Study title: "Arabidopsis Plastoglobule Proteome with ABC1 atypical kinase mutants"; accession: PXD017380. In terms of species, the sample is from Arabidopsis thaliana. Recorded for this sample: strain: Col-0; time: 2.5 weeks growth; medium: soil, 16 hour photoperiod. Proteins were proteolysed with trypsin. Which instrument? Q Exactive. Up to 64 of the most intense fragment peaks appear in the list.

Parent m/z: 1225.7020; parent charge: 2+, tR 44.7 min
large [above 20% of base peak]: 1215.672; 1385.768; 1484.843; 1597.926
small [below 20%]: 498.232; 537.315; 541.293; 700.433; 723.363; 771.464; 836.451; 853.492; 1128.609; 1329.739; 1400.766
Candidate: QLALQEGLLVGISSGAAAAAAIQVAK, probability 0.60
Precursor neutral mass: 2449.389 Da
Assigned peaks: 700.433 = y7, 723.363 = b7-NH3, 771.464 = y8, 836.451 = b8-NH3, 853.492 = b8, 1215.672 = y14, 1385.768 = y16, 1484.843 = y17, 1597.926 = y18